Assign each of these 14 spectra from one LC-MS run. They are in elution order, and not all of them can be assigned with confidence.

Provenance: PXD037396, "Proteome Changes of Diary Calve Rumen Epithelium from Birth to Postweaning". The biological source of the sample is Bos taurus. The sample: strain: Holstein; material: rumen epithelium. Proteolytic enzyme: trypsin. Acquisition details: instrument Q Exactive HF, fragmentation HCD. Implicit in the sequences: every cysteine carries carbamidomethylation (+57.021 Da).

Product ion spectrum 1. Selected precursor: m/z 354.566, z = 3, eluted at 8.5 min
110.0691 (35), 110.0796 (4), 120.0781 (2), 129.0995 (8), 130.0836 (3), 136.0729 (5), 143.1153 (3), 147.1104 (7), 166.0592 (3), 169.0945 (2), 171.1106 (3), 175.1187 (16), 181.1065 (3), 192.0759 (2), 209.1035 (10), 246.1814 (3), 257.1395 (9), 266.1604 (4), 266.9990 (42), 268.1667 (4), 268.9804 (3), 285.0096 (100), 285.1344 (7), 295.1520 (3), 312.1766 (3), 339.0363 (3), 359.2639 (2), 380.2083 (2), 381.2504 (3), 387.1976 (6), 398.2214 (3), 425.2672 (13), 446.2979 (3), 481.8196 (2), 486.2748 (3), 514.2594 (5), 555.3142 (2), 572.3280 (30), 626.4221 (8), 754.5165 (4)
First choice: VAHKPAVLVK
Chance of being right: 99%
Precursor neutral mass: 1060.676 Da
Peak identities:
110.07  imm H
143.12  a2
147.11  y1
171.11  b2
246.18  y2
359.26  y3
446.30  y8++
481.82  y9++
626.42  y6
754.52  y7

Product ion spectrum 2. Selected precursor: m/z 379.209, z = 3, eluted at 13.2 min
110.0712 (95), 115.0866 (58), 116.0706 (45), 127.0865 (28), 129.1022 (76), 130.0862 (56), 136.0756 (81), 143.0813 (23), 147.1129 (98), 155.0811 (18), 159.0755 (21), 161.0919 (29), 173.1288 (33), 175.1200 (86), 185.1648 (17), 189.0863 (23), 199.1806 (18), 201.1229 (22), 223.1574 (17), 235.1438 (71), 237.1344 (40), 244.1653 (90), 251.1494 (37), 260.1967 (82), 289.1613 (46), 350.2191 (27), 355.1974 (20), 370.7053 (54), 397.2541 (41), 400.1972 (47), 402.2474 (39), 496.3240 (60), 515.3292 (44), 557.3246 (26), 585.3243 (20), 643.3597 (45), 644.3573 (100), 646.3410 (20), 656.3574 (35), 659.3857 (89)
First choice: ILFIGDSTNR
Chance of being right: 65%
Precursor neutral mass: 1134.605 Da
Peak identities:
175.12  y1
199.18  a2
289.16  y2
659.39  b6

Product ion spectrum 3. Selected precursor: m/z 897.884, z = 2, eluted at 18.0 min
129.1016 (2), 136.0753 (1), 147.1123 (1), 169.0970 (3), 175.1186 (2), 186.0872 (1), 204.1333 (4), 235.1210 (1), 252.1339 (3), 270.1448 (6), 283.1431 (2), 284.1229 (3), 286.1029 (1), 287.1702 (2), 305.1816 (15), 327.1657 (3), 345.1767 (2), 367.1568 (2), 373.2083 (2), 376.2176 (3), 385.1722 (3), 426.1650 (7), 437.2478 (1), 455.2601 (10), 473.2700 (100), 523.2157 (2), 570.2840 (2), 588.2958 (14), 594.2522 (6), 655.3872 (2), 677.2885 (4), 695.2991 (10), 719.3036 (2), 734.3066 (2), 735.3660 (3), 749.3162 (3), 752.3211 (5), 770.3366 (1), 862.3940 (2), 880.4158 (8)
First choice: APEPHVEEDDDELDGK
Chance of being right: 90%
Precursor neutral mass: 1793.753 Da
Peak identities:
129.10  y1-H2O
147.11  y1
169.10  b2
204.13  y2
270.14  a3
749.32  y13++

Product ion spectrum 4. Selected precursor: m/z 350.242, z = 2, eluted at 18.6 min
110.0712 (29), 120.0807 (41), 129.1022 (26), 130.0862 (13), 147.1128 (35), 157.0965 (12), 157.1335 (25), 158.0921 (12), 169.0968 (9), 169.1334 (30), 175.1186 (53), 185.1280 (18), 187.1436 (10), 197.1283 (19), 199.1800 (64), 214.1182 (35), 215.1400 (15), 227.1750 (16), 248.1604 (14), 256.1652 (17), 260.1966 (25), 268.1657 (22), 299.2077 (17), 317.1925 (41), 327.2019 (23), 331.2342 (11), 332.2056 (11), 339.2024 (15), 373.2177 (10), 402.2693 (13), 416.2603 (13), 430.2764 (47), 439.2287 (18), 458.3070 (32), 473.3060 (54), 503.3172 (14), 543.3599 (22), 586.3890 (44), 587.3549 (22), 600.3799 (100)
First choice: ILAAAIK
Chance of being right: 80%
Also possible: LLAAALK (prob. 15%)
I/L variants: identical fragment masses.
Precursor neutral mass: 698.469 Da
Peak identities under the best match:
129.10  y1-H2O
130.09  y1-NH3
147.11  y1
199.18  a2
214.12  internal AAA
227.18  b2
256.17  internal LAA
260.20  y2
327.20  internal LAAA
331.23  y3
402.27  y4
473.31  y5
586.39  y6

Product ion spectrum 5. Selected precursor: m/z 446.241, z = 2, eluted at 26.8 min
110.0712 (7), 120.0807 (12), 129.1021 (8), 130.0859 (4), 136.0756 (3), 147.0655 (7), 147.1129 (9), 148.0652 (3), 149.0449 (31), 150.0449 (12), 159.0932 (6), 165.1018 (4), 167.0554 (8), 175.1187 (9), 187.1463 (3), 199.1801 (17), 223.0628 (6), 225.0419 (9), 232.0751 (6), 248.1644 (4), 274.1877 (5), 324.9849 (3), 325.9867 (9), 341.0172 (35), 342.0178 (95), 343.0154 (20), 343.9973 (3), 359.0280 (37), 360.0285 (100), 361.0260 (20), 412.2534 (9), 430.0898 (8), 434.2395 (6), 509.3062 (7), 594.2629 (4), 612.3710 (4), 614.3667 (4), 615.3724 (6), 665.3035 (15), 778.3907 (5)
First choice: LIACWTK
Chance of being right: 90%
Precursor neutral mass: 890.467 Da
Peak identities:
129.10  y1-H2O
130.09  y1-NH3
147.11  y1
159.09  imm W
199.18  a2
248.16  y2
434.24  y3
594.26  y4
665.30  y5
778.39  y6

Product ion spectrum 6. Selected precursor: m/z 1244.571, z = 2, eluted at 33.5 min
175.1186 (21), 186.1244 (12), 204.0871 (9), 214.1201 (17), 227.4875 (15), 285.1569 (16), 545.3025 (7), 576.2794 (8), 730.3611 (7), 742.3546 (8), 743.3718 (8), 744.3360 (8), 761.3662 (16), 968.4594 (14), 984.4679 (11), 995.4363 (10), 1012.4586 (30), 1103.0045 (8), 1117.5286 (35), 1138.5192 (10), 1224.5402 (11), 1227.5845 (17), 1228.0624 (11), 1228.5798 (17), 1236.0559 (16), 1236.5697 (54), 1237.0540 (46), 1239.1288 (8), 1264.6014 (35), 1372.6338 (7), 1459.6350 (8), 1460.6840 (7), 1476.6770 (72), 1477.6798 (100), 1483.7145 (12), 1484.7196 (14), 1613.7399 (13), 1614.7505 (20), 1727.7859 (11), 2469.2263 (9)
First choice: NVAQYNANHPDFPMQSEQLER
Chance of being right: 99%
Precursor neutral mass: 2487.127 Da
Peak identities:
175.12  y1
186.12  a2
214.12  b2
285.16  b3
545.30  y4
576.28  b5
743.37  y6-H2O
744.34  b7-NH3
761.37  b7
984.47  a9
995.44  b9-NH3
1012.46  b9
1117.53  y9
1224.54  b11
1236.06  precursor-NH3++
1264.60  y10
1459.64  y12-NH3
1476.68  y12
1477.68  y12 iso1
1613.74  y13
1614.75  y13 iso1
1727.79  b15

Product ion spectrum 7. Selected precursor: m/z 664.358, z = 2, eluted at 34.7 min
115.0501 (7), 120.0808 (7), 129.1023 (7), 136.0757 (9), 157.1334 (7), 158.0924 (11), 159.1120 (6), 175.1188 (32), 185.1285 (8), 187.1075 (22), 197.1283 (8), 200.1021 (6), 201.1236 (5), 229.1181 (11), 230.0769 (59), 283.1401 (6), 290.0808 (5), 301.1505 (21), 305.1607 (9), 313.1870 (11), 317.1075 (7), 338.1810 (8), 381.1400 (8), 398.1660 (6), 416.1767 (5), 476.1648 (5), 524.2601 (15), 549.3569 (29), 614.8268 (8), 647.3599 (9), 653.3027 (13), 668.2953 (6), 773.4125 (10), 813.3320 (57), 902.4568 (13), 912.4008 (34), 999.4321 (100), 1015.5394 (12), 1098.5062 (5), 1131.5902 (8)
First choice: LAQLEDALQQAK
Chance of being right: 90%
Precursor neutral mass: 1326.701 Da
Peak identities:
129.10  y1-H2O
157.13  a2
185.13  b2
201.12  y2-NH3
313.19  b3
773.41  y7
902.46  y8
1015.54  y9
Likely co-fragmented peptide: GGDVSVCEWYR (2+, m/z 664.29): b2 115.05, y1 175.12, b3 230.08, y2 338.18, b5 416.18, y3 524.26, y4 653.30, y5 813.33, y6 912.40, y7 999.43, y8 1098.51

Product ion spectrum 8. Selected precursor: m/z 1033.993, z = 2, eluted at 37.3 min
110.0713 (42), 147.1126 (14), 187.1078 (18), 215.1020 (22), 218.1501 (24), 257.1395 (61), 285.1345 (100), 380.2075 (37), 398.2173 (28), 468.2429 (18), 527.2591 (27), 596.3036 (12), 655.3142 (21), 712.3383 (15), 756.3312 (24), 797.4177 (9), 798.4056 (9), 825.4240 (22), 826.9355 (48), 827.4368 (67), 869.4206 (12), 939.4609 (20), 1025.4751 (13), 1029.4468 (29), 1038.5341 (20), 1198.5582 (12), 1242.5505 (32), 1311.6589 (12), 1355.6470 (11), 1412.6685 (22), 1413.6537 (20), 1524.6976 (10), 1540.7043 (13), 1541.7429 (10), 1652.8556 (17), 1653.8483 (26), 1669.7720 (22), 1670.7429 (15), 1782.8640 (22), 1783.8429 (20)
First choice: HFIEQGINVCLCQSYAK
Chance of being right: 99%
Precursor neutral mass: 2065.971 Da
Peak identities:
110.07  imm H
147.11  y1
218.15  y2
257.14  a2
285.13  b2
380.21  b3-H2O
398.22  b3
468.24  y4
527.26  b4
596.30  y5
655.31  b5
712.34  b6
756.33  y6
825.42  b7
869.42  y7
939.46  b8
1025.48  precursor-NH3++
1029.45  y8
1038.53  b9
1198.56  b10
1242.55  y10
1311.66  b11
1355.65  y11
1412.67  y12
1540.70  y13
1669.77  y14
1782.86  y15

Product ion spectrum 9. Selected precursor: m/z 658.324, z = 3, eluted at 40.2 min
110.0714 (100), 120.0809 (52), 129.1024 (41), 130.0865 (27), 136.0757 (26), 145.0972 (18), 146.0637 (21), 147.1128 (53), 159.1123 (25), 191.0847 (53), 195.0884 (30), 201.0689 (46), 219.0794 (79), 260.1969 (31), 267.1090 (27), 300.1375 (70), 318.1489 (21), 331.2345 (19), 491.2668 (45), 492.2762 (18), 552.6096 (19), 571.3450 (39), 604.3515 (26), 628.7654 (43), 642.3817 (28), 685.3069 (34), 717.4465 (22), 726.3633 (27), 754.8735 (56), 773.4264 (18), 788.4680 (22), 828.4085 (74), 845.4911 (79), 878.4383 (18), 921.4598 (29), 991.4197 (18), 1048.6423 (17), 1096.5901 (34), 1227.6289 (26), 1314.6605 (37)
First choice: MSVFGHSMGGHGALICALK
Chance of being right: 99%
Precursor neutral mass: 1971.950 Da
Peak identities:
110.07  imm H
120.08  imm F
129.10  y1-H2O
130.09  y1-NH3
147.11  y1
191.08  a2
195.09  internal GH
201.07  b2-H2O
219.08  b2
260.20  y2
300.14  b3-H2O
318.15  b3
331.23  y3
491.27  y4
552.61  y16+++
604.35  y5
628.77  b13++
685.31  b14++
726.36  y14++
754.87  y15++
788.47  y7
828.41  y16++
845.49  y8
921.46  y18++
991.42  b10
1096.59  y11
1227.63  y12
1314.66  y13

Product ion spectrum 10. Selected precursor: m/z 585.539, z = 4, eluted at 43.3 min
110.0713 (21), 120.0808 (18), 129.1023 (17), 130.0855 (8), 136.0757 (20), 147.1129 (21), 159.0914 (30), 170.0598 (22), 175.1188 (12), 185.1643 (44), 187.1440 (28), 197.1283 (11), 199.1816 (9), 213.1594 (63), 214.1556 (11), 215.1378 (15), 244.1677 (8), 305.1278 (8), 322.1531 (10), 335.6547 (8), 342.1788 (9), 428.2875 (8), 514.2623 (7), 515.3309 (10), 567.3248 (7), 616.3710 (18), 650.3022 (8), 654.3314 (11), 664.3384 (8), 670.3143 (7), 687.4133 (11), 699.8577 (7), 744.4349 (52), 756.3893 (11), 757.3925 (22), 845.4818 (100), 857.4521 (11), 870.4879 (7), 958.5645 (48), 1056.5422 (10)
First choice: WYEFSGCHQIGSLRPFVQK
Chance of being right: 60%
Precursor neutral mass: 2338.127 Da
Peak identities:
110.07  imm H
120.08  imm F
129.10  y1-H2O
130.09  y1-NH3
136.08  imm Y
147.11  y1
159.09  imm W
322.15  a2
857.45  y15++
Likely co-fragmented peptide: VLITGATGLLGR (2+, m/z 585.86): y1 175.12, b2 213.16, y5 515.33, y7 687.41, y8 744.43, y9 845.48, y10 958.56

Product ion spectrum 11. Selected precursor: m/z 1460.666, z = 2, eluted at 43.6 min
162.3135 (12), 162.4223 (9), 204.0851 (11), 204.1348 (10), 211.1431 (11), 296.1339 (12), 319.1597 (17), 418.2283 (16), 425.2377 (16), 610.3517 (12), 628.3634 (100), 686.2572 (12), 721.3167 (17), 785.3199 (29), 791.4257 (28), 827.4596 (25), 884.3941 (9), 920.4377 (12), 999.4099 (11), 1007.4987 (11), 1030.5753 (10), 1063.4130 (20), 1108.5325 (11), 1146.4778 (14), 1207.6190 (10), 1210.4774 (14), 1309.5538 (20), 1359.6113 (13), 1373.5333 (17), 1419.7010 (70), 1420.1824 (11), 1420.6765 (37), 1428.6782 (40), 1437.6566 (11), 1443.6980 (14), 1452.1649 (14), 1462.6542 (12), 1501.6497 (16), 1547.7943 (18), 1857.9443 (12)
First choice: GTHM(ox)ENVYDFYKPDVTSEYPLVDGK
Chance of being right: 99%
Precursor neutral mass: 2919.317 Da
Peak identities:
204.13  y2
211.14  internal PL
296.13  b3
319.16  y3
418.23  y4
425.24  internal PLVD
610.35  y6-H2O
628.36  y6
686.26  b6
785.32  b7
791.43  y7
999.41  b9-CH4SO
1007.50  y9
1063.41  b9
1108.53  y10
1146.48  b10-CH4SO
1207.62  y11
1210.48  b10
1373.53  b11
1419.70  y13
1452.16  precursor-NH3++
1501.65  b12
1547.79  y14
1857.94  y16

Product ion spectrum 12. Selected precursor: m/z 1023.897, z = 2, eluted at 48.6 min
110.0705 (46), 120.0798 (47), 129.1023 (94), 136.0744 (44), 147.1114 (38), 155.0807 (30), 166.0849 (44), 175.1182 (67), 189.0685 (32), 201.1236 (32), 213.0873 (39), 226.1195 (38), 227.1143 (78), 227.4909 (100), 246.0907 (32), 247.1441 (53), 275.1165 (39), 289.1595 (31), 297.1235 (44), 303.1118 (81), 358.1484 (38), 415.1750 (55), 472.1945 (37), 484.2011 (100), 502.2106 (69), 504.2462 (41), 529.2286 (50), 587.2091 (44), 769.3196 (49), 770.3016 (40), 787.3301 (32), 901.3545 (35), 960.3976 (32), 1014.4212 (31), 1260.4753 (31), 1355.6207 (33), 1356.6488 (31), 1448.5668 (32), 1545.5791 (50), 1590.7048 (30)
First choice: EEKDPGMGGMGGMGGGMGGGMF
Chance of being right: 90%
Precursor neutral mass: 2045.779 Da
Peak identities:
120.08  imm F
166.08  y1
246.09  internal GMG
297.12  y2
303.11  internal GMGG
484.20  b4-H2O
502.21  b4
769.32  b7-H2O
770.30  y9
787.33  b7
901.35  b9
1014.42  b10-H2O
1260.48  y15
1448.57  b16
1545.58  y18

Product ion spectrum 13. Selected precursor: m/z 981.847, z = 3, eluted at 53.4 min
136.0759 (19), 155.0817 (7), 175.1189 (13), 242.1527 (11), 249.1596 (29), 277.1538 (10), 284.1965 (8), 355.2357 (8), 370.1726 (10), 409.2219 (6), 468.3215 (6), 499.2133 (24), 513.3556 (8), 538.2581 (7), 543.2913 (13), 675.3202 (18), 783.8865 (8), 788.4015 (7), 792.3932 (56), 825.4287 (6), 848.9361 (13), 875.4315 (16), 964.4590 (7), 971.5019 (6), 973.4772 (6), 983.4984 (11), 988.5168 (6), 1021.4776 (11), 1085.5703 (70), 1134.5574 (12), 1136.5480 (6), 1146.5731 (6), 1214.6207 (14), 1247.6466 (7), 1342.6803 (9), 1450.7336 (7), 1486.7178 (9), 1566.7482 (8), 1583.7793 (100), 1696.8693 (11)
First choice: YLQGTGCIAGLLLPGSQEPLSIHEAYR
Chance of being right: 90%
Precursor neutral mass: 2942.519 Da
Peak identities:
136.08  imm Y
155.08  internal PG
175.12  y1
249.16  a2
277.15  b2
284.20  internal GLL
355.24  internal IAGL
370.17  internal PGSQ
409.22  y3
499.21  internal PGSQE
538.26  y4
543.29  y9++
675.32  y5
783.89  y14-NH3++
788.40  y6
792.39  y14++
848.94  y15++
875.43  y7
964.46  b9
971.50  y8-NH3
988.52  y8
1021.48  b10
1085.57  y9
1134.56  b11
1214.62  y10
1247.65  b12
1342.68  y11
1486.72  y13
1566.75  y14-NH3
1583.78  y14
1696.87  y15

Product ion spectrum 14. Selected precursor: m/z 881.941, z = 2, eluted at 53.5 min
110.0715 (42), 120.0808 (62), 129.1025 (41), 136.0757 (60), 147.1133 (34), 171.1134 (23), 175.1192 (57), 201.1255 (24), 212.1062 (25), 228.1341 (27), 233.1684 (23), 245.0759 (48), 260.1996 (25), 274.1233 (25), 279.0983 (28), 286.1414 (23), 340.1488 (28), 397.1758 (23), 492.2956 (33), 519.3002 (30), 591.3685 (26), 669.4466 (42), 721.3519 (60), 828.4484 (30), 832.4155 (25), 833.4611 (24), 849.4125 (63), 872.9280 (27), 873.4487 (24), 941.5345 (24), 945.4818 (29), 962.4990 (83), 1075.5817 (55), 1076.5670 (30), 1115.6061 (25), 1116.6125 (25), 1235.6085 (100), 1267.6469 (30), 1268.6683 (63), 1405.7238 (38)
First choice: EDLGLCLLQSDCVLK
Chance of being right: 99%
Precursor neutral mass: 1761.867 Da
Peak identities:
129.10  y1-H2O
147.11  y1
171.11  internal LG
245.08  b2
260.20  y2
274.12  internal LC
286.14  internal DLG
340.15  b3-H2O
397.18  b4-H2O
519.30  y4
721.35  y6
849.41  y7
872.93  precursor-H2O++
945.48  y8-NH3
962.50  y8
1075.58  y9
1235.61  y10
1405.72  y12